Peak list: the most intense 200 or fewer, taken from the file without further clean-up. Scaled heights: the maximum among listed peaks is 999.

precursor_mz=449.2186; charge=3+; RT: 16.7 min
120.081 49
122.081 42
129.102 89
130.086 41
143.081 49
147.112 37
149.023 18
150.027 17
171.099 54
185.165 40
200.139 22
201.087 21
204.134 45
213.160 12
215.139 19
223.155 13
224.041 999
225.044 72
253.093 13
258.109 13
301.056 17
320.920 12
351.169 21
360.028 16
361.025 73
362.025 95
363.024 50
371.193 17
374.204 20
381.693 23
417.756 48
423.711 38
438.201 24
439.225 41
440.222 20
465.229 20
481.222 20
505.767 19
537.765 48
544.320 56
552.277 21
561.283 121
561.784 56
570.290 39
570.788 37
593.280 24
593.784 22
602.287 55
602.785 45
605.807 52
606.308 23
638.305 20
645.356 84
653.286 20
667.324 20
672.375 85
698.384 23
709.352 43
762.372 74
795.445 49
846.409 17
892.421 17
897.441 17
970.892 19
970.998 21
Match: AAELDHSALSGM[Oxidation]K
How sure: 90%
Mods: oxidation on M12; Molecular formula: C55H92N16O21S; Intensity explained: 24%; Cleavages seen: 8 of 12; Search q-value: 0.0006; From protein: MMS19 nucleotide excision repair protein (SS50377_14378, V6LYC4); Location: 98-110; Precursor neutral mass: 1344.634 Da; Stretches of unproven order: S7-L9, G11-M12
Assignments: 129.102 (y1-H2O); 645.356 (y7-CH4SO); 602.287 (y11²⁺); 143.081 (b2); 537.765 (y10²⁺); 602.785 (y11²⁺+i); 709.352 (y7); 130.086 (y1-NH3); 570.290 (y11-CH4SO²⁺); 423.711 (y8²⁺); 570.788 (y11-CH4SO²⁺+i); 147.112 (y1); 593.280 (y11-H2O²⁺); 438.201 (y4); 593.784 (y11-H2O²⁺+i); 351.169 (y3); 374.204 (y4-CH4SO); 481.222 (y9²⁺); 505.767 (y10-CH4SO²⁺); 897.441 (y9-CH4SO); 846.409 (y8)

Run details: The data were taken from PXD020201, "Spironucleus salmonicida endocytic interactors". The sample under study is from Spironucleus salmonicida. The study looks at the endocytic system of Giardia lamblia and related metamonads, including clathrin heavy chain (CHC) and light chain across lineages. For Spironucleus salmonicida, HA-tagged CHC interactors were identified by native (non-cross-linked) co-immunoprecipitation, with co-IPs from non-transgenic wild-type parasites as controls. The sample: extract: native anti-HA co-immunoprecipitation eluate. Proteolysis: trypsin. Which instrument? Orbitrap Fusion Lumos.